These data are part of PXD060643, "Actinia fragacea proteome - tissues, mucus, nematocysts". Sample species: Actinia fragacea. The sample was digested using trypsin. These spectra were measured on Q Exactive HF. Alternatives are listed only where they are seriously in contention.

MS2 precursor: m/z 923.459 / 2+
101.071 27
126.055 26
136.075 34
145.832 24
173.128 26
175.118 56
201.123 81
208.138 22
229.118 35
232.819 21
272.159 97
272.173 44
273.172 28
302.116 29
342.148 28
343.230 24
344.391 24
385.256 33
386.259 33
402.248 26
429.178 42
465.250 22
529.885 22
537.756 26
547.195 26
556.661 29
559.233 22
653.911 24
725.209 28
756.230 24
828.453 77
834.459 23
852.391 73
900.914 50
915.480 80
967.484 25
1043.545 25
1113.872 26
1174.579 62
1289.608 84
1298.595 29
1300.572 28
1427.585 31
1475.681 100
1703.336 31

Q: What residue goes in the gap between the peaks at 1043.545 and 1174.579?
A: Gap: 131.034 | Match: methionine (M) | Residue mass: 131.040

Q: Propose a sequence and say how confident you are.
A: {"SIAVWDMQSPTDINLR": "99%"}

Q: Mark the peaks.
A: y1 175.118, y3 402.248, y7 828.453, y8 915.480, y9 1043.545, y10 1174.579, y11 1289.608, y12 1475.681, b2 201.123, b3 272.159, a2 173.128, internal-DI 229.118, immonium Q 101.071

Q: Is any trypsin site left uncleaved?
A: No, none.